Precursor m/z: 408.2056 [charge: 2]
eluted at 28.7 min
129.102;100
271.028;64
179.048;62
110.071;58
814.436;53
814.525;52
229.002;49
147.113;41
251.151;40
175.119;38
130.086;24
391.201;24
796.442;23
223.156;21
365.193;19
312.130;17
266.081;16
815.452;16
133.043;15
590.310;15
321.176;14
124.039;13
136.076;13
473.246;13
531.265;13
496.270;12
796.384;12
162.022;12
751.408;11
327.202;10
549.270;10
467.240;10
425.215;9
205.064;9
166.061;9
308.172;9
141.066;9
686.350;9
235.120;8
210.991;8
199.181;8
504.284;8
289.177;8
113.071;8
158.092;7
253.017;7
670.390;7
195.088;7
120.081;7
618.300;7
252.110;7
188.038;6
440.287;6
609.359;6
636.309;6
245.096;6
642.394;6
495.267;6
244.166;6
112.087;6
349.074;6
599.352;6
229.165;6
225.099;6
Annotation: 110.071 = H immonium; 129.102 = y1-H2O; 130.086 = y1-NH3; 147.113 = y1; 289.177 = y5-CH4SO^2; 312.130 = b3; 321.176 = y5^2; 327.202 = y3-CH4SO; 391.201 = y3; 425.215 = b4; 440.287 = y4-CH4SO; 504.284 = y4
Shortlist: {"SSHIPM(ox)K": 0.90}
Modified residues: oxidation on M6
Theoretical neutral mass: 814.4007 Da
Bond coverage: 4 of 6
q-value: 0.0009
Precursor neutral mass: 814.397 Da
Peptide ends: one end was not made by the enzyme

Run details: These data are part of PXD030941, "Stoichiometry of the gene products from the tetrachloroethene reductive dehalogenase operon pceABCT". The sample was digested using trypsin. Instrument used: Orbitrap Exploris 480.